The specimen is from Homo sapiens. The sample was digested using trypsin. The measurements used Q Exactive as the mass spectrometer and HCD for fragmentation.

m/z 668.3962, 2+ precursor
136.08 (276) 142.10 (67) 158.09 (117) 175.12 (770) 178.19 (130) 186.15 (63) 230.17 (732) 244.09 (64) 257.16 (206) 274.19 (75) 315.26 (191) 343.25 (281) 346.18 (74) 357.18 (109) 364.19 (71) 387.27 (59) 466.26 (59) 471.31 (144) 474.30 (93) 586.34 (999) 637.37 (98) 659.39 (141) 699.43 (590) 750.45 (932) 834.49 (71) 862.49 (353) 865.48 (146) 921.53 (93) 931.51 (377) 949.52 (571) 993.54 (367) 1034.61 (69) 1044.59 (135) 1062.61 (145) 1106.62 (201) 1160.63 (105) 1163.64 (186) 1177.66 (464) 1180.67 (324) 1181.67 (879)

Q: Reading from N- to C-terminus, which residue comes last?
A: Arginine (R)

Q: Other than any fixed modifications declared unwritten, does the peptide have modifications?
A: Yes, a TMT 6/10/11-plex tag on the N-terminus.

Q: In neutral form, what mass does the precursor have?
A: Neutral mass = 2 × (m/z − 1.00728) = 1334.778 Da.

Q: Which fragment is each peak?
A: y1 +R at 175.12, y2 +V at 274.19, y3 +I at 387.27, y4 +S at 474.30, y5 +Y at 637.37, y6 +L at 750.45, y7 +D at 865.48, y8 +Q at 993.54, b1 +(tmt)-L at 343.25, b2 +Q at 471.31, b3 +D at 586.34, b4 +L at 699.43, b5 +Y at 862.49, b6 +S at 949.52, b7 +I at 1062.61, y1-NH3 at 158.09, y2-NH3 at 257.16, b6-H2O at 931.51, b7-H2O at 1044.59, a1 at 315.26, a5 at 834.49, a6 at 921.53, a7 at 1034.61, p-H2O 2+ at 659.39, internal QD at 244.09, internal LYS-H2O at 346.18, internal QDL at 357.18, internal LYS at 364.19, Y immonium at 136.08, tag ion at 230.17

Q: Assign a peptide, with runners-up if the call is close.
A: (tmt)-LQDLYSIVR (99%)

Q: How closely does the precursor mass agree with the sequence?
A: We calculate m/z 668.3953, so the error is +1.3 ppm.

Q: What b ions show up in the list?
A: b1, b2, b3, b4, b5, b6 and b7.